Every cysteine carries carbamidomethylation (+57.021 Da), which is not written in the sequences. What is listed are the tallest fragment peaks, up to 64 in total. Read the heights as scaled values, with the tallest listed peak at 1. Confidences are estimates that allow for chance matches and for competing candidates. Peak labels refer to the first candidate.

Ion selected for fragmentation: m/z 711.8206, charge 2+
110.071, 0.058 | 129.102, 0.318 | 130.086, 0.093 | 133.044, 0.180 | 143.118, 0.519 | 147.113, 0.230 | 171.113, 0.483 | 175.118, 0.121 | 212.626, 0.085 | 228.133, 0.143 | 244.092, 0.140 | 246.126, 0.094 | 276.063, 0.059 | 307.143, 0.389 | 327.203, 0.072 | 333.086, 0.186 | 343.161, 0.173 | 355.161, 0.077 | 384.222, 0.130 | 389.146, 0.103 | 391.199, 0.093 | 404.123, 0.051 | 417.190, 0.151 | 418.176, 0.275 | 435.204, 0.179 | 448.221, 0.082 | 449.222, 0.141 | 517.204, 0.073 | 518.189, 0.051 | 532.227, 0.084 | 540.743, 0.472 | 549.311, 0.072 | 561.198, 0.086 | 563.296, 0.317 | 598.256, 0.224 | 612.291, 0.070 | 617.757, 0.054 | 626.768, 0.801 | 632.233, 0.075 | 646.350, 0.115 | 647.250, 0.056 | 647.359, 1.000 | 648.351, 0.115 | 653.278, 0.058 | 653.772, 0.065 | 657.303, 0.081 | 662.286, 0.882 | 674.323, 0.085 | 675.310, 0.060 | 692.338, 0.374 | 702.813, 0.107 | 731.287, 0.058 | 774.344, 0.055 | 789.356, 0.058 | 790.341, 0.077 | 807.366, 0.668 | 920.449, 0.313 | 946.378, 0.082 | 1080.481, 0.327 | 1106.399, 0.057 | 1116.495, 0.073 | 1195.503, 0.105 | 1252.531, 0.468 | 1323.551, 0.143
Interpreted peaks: y1 at 147.113 | y2 at 307.143 | y3 at 435.204 | y4 at 563.296 | y5 at 692.338 | y6 at 807.366 | y7 at 920.449 | y8 at 1080.481 | y8^2 at 540.743 | y9 at 1195.503 | y9^2 at 598.256 | y10 at 1252.531 | y10^2 at 626.768 | y11^2 at 662.286 | b2 at 171.113 | b3 at 228.133 | b4 at 343.161 | b10 at 1116.495 | y1-H2O at 129.102 | y1-NH3 at 130.086 | y3-H2O at 417.190 | y3-NH3 at 418.176 | y5-H2O at 674.323 | y5-NH3 at 675.310 | y6-H2O at 789.356 | y6-NH3 at 790.341 | y8-NH3^2 at 532.227 | y10-H2O^2 at 617.757 | y11-H2O^2 at 653.278 | y11-NH3^2 at 653.772 | a2 at 143.118 | parent-H2O^2 at 702.813 | int AGD at 244.092 | int DC at 276.063 | int GDC at 333.086 | int DCL at 389.146 | int AGDC at 404.123 | int CLDE at 518.189 | imm. C(cam) at 133.044
Best match: VAGDCLDEKQCK
Match confidence: confident
Not ruled out: none
Modifications: only the fixed ones | Theoretical neutral mass: 1421.6279 Da | Error: -0.9 ppm | Explained intensity: 75% | Cleavages seen: 11 of 11 | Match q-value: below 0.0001 | Source protein: Leucine-rich repeat-containing protein 59 (Lrrc59, Q922Q8) | Position in protein: 127-138 | Organism: Mus musculus | Precursor neutral mass: 1421.627 Da | Order taken from the database: none

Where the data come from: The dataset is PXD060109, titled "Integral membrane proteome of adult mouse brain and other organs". The specimen is from Mus musculus. Experimental condition: genotype: wild type; material: intestine; extract: integral membrane fraction (carbonate-extracted); time: adult. For digestion, trypsin was used.